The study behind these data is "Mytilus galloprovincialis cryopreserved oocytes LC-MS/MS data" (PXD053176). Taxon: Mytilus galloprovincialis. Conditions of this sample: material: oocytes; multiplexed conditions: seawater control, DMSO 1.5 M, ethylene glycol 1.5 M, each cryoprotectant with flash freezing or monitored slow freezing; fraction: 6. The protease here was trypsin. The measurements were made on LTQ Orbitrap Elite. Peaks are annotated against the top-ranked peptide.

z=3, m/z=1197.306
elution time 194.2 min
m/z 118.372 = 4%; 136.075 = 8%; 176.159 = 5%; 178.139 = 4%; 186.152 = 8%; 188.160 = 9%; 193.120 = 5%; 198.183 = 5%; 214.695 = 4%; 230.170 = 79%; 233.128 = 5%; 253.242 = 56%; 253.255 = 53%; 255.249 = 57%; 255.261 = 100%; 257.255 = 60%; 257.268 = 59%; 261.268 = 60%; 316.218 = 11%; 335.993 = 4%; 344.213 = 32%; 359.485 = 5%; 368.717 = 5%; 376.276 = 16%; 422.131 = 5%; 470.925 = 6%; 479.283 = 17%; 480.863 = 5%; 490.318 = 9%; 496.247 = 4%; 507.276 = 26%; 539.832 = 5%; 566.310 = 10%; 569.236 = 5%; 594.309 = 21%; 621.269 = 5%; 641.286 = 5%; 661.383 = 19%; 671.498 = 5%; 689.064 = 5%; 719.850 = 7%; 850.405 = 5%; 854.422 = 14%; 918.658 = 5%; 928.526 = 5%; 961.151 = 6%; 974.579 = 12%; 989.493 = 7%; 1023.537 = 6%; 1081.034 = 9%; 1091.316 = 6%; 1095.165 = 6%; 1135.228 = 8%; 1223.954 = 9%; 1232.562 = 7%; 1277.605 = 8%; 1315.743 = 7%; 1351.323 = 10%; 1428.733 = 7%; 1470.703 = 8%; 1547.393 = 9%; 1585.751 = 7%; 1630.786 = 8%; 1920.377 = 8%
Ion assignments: {"136.075": "Imm-Y", "230.170": "whole tag", "316.218": "a1", "344.213": "b1", "376.276": "y1", "479.283": "a2", "490.318": "y2", "507.276": "b2", "566.310": "a3", "594.309": "b3", "661.383": "y4", "854.422": "b5", "974.579": "y7", "1023.537": "b13(2+)", "1081.034": "b14(2+)", "1232.562": "b8"}
Sequence: (tmt)-NYSPYYNTIDDLK(tmt)DQIVDLTVGNNK(tmt) 90%
Modifications: a TMT 6/10/11-plex tag on the N-terminus, a TMT 6/10/11-plex tag on K13 and a TMT 6/10/11-plex tag on K25
Elemental formula: C152[13C]12H256N35[15N]3O51
Monoisotopic mass: 3588.8920 Da
Explained intensity: 30%
Backbone bonds with an ion: 11 of 24
Protein match: Keratin, type I cytoskeletal 9 (KRT9, P35527)
Location: 200-224
Measured neutral mass: 3588.896 Da